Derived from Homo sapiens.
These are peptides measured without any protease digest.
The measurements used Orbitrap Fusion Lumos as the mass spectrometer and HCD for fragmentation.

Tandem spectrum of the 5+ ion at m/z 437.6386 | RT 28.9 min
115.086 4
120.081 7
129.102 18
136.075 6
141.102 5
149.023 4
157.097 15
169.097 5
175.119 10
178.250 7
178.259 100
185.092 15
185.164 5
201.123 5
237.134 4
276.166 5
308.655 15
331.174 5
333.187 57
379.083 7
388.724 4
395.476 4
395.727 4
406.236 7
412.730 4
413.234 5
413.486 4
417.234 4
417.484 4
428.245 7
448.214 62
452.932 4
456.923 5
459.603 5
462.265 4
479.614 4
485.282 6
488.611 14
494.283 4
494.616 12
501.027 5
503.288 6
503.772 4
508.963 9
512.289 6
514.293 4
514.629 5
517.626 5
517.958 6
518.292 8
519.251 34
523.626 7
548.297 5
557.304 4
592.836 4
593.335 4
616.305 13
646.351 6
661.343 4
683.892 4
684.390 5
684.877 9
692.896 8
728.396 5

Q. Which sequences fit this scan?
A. SPHRAATSYRLKLSPADGTR - secure, 99%

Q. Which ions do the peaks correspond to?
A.
175.119,y1
276.166,y2
333.187,y3
448.214,y4
519.251,y5
616.305,y6
308.655,y6²⁺
185.092,b2
684.877,b12²⁺
456.923,b12³⁺
494.616,b13³⁺
523.626,b14³⁺
157.097,a2
141.102,PA-CO internal
169.097,PA internal
201.123,LS internal
136.075,imm(Y)

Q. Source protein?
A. Collagen alpha-1(XII) chain (COL12A1, Q99715), residues 2225 to 2244.